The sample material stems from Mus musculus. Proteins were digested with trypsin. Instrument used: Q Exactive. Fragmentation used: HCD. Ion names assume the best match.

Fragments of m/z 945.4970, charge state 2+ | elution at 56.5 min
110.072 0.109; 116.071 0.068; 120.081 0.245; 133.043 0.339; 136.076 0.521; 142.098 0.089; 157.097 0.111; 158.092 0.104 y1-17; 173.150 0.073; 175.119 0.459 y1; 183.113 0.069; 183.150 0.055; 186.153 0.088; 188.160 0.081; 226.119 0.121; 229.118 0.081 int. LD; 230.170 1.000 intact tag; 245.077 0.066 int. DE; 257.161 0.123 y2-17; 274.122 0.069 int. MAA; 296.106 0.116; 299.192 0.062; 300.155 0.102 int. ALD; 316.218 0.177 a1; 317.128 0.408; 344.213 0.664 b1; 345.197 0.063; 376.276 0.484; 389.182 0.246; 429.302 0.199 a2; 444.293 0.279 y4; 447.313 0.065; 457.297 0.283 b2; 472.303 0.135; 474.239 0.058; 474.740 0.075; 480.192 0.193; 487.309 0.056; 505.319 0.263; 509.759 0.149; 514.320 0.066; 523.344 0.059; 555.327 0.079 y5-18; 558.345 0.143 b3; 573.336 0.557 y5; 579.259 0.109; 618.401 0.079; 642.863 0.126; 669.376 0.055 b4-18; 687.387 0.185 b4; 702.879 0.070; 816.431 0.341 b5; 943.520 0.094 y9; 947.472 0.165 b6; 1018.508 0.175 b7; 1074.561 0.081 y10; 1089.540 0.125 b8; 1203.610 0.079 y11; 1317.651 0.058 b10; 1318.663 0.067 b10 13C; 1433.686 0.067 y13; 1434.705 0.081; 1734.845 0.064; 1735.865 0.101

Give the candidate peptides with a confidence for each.
(tmt)-NLTEEMAALDEAVVR
Assignment confidence: 99%
Other contenders: none close

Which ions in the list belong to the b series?
b1, b2, b3, b4, b5, b6, b7, b8 and b10.

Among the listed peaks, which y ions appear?
y1, y4, y5, y9, y10, y11 and y13.

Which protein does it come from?
Myosin-7B (Myh7b, A2AQP0), residues 984 to 998.

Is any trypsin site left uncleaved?
No, none.